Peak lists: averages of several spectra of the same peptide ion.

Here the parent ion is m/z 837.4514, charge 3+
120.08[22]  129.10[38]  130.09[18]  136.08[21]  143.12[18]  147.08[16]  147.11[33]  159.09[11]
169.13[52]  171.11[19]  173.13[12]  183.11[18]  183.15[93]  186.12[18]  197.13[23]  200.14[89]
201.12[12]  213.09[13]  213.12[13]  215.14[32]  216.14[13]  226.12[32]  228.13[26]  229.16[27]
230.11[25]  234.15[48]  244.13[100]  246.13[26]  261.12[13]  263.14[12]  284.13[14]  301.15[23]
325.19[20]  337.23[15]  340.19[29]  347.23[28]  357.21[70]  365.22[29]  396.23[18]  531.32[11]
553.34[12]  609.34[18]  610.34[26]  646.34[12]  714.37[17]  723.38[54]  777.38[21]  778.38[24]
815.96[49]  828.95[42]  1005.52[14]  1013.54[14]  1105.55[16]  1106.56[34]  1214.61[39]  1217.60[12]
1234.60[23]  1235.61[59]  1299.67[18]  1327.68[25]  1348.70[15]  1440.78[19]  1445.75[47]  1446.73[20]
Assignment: VNAQIRRNLPIETN[Deamidated]IMDLEAAK, 45% / VN[Deamidated]AQIRRNLPIETNIMDLEAAK, 35% / VNAQIRRN[Deamidated]LPIETNIMDLEAAK, 10%
These differ only in where the modification sits.
Marked peaks (first sequence):
120.08[22](unknown)  129.10[38](y1-H2O)  130.09[18](y1-NH3)  136.08[21](unknown)  143.12[18](unknown)  147.08[16](unknown)  147.11[33](y1)  159.09[11](unknown)
169.13[52](unknown)  171.11[19](unknown)  173.13[12](unknown)  183.11[18](unknown)  183.15[93](unknown)  186.12[18](a2)  197.13[23](unknown)  200.14[89](y2-H2O)
201.12[12](y2-NH3)  213.09[13](unknown)  213.12[13](unknown)  215.14[32](unknown)  216.14[13](unknown)  226.12[32](unknown)  228.13[26](unknown)  229.16[27](unknown)
230.11[25](unknown)  234.15[48](unknown)  244.13[100](unknown)  246.13[26](unknown)  261.12[13](unknown)  263.14[12](unknown)  284.13[14](unknown)  301.15[23](unknown)
325.19[20](internal NLP)  337.23[15](unknown)  340.19[29](internal PIE)  347.23[28](unknown)  357.21[70](unknown)  365.22[29](unknown)  396.23[18](unknown)  531.32[11](y5)
553.34[12](unknown)  609.34[18](unknown)  610.34[26](unknown)  646.34[12](y6)  714.37[17](y13-H2O²⁺)  723.38[54](y13²⁺)  777.38[21](y7)  778.38[24](unknown)
815.96[49](unknown)  828.95[42](unknown)  1005.52[14](y9)  1013.54[14](unknown)  1105.55[16](unknown)  1106.56[34](y10)  1214.61[39](unknown)  1217.60[12](y11-H2O)
1234.60[23](unknown)  1235.61[59](y11)  1299.67[18](unknown)  1327.68[25](unknown)  1348.70[15](y12)  1440.78[19](unknown)  1445.75[47](y13)  1446.73[20](unknown)

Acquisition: Sample: Escherichia coli. Fragmentation mode: HCD.